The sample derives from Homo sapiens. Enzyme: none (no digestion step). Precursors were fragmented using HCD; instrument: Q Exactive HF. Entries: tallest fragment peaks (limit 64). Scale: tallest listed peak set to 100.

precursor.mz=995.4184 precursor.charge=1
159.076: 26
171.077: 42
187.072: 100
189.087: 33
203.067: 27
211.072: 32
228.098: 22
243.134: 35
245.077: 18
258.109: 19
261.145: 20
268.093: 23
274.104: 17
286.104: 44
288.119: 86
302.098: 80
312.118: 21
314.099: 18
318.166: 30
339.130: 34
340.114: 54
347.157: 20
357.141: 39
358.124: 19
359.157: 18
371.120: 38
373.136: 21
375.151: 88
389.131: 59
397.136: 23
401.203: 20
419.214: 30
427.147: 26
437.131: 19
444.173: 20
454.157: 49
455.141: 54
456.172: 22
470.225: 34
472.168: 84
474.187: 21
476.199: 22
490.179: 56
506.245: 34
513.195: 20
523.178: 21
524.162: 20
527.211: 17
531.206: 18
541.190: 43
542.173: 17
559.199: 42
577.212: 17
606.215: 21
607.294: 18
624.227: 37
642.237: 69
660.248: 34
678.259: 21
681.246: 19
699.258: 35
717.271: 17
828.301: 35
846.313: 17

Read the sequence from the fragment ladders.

Charge 1+ and m/z 995.4184 put the neutral mass of the precursor at 994.411 Da.

y ions read from the C-terminal end; the starting point is water plus a proton (19.018):
y2 261.145: +242.127 = a gap that could be E + L/I, or K + N
y3 318.166: +57.021 = G
y4 419.214: +101.048 = T
y5 506.245: +87.031 = S
y6 607.294: +101.049 = T
From the last y ion to the intact peptide (MH+): 388.12 = residues left unassigned

b ladder (N-terminus first), start = proton (1.007):
b? 187.072: +186.065 = a gap that could be W, or A + D, or E + G
b? 302.098: +115.026 = D
b? 389.131: +87.033 = S
b? 490.179: +101.048 = T
b? 577.212: +87.033 = S
b? 678.259: +101.047 = T
Remaining mass between the last b ion and MH+ - H2O: 299.15 = a gap that could be L/I + W

Partial sequence: {186.065}DSTSTG{242.127}.

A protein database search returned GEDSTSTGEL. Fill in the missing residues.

186.065 Da is GE, whose residues add up to 186.064.
242.127 Da is EL, whose residues add up to 242.127.
The peptide's calculated mass is 994.409 Da.

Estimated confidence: 99%
Identified fragments: 187.072 (b2), 375.151 (STGE internal), 288.119 (TGE internal), 472.168 (b5-H2O), 302.098 (b3), 389.131 (b4), 490.179 (b5), 559.199 (b6-H2O), 243.134 (y2-H2O), 506.245 (y5), 660.248 (b7-H2O), 318.166 (y3), 419.214 (y4), 159.076 (a2), 678.259 (b7), 347.157 (TSTG internal), 401.203 (y4-H2O), 261.145 (y2), 607.294 (y6), 717.271 (b8-H2O), 274.104 (a3), 577.212 (b6), 846.313 (b9-H2O)